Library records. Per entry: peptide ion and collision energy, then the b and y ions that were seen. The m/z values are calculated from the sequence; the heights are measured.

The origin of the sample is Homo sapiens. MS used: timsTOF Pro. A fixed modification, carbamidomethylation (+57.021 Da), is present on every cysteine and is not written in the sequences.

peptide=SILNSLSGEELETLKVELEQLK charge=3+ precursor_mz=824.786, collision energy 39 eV
201.123 99 b2
260.197 64 y2
314.207 97 b3
388.255 49 y3
428.250 34 b4
515.282 53 b5
517.298 57 y4
550.340 51 y9(2+)
600.864 89 y10(2+)
628.366 16 b6
630.382 31 y5
665.385 53 y11(2+)
715.398 15 b7
721.927 15 y12(2+)
759.425 55 y6
786.448 36 y13(2+)
850.969 31 y14(2+)
857.467 27 b16(2+)
858.493 31 y7
879.480 80 y15(2+)
922.996 100 y16(2+)
979.538 70 y17(2+)
986.588 99 y8
1023.054 65 y18(2+)
1043.052 65 b19(2+)
1080.076 77 y19(2+)
1099.672 54 y9
1107.081 93 b20(2+)
1136.618 15 y20(2+)
1143.589 47 b11
1200.720 18 y10

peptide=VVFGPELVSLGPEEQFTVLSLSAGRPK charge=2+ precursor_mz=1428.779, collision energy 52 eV
244.166 83 y2
457.288 100 y4
528.325 15 y5
615.357 17 y6
629.329 46 b6
742.413 62 b7
815.473 51 y8
841.482 58 b8
928.514 32 b9
1041.598 28 b10
1098.619 35 b11

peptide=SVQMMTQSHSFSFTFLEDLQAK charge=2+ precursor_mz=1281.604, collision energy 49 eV
346.208 100 y3
446.207 59 b4
459.293 62 y4
577.247 41 b5
893.386 53 b8
1117.476 47 b10
1351.577 66 b12

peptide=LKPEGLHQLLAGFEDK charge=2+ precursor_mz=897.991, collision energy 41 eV
262.140 58 y2
391.182 28 y3
525.303 45 b5
538.251 41 y4
595.272 46 y5
638.387 32 b6
666.309 57 y6
775.446 26 b7
779.393 100 y7
892.477 42 y8
903.505 22 b8
1016.589 93 b9
1020.536 11 y9
1129.673 28 b10
1157.595 29 y10
1200.710 39 b11
1533.842 45 b14
1553.796 11 y14

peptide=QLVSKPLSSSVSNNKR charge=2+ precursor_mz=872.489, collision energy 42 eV
242.150 34 b2
341.218 7 b3
556.345 100 b5
891.464 17 y8
978.496 32 y9
1188.633 7 y11
1403.760 8 y13

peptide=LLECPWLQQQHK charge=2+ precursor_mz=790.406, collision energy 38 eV
227.175 19 b2
356.218 33 b3
516.249 55 b4
540.289 70 y4
613.301 100 b5
668.347 24 y5
781.432 53 y6
912.465 17 b7
967.511 13 y7
1064.564 46 y8

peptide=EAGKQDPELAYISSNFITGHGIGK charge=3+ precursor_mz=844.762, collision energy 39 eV
258.108 67 b3
374.240 51 y4
484.738 100 b9(2+)
511.299 64 y5
514.262 79 b5
520.256 76 b10(2+)
522.285 47 y10(2+)
565.801 52 y11(2+)
568.320 36 y6
601.788 71 b11(2+)
609.317 40 y12(2+)
629.289 28 b6
658.330 67 b12(2+)
669.368 69 y7
701.846 77 b13(2+)
726.342 12 b7
782.452 13 y8
855.384 62 b8
875.918 55 b16(2+)
968.468 92 b9
1010.013 55 y19(2+)
1039.505 64 b10
1043.563 23 y10
1130.595 49 y11
1202.569 12 b11
1217.627 26 y12
1330.711 41 y13
1493.775 40 y14
1564.812 12 y15

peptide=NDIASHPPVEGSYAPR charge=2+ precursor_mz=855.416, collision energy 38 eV
343.161 11 b3
343.209 12 y3
414.198 24 b4
501.230 13 b5
506.272 33 y4
638.289 100 b6
650.326 48 y6
735.342 11 b7
779.368 32 y7
931.463 12 b9
975.489 16 y9
1060.506 5 b10
1072.542 57 y10
1204.559 18 b12
1209.601 20 y11
1367.670 7 y13

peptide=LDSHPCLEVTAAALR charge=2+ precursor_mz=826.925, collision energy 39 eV
288.203 7 y2
359.240 17 y3
430.277 13 y4
453.209 100 b4
501.314 18 y5
550.262 21 b5
602.362 18 y6
701.430 26 y7
710.293 15 b6
823.377 8 b7
830.473 28 y8
943.557 8 y9
952.419 6 b8
1051.488 11 b9
1103.588 10 y10
1200.641 43 y11
1337.699 11 y12

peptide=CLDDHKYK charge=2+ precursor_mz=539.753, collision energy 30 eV
274.122 49 b2
310.176 63 y2
389.149 20 b3
438.271 65 y3
504.176 46 b4
575.330 73 y4
641.235 37 b5
690.357 33 y5
769.330 48 b6
805.384 100 y6
918.468 46 y7
932.393 10 b7

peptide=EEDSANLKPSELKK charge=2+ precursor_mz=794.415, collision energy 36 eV
259.092 79 b2
388.292 87 y3
701.419 100 y6
759.316 66 b7
1056.641 16 y9

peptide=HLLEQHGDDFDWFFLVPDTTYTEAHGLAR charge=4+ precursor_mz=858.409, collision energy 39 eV
523.239 60 b9(2+)
553.320 64 y5
610.307 63 y11(2+)
624.358 42 y6
654.286 100 b11(2+)
716.347 74 y13(2+)
747.326 71 b12(2+)
753.400 95 y7
758.394 36 b6
765.881 49 y14(2+)
820.860 14 b13(2+)
854.448 32 y8
894.394 49 b14(2+)
895.957 81 y16(2+)
1000.471 31 b16(2+)
1017.511 14 y9
1045.470 55 b9
1118.559 13 y10
1193.579 28 y20(2+)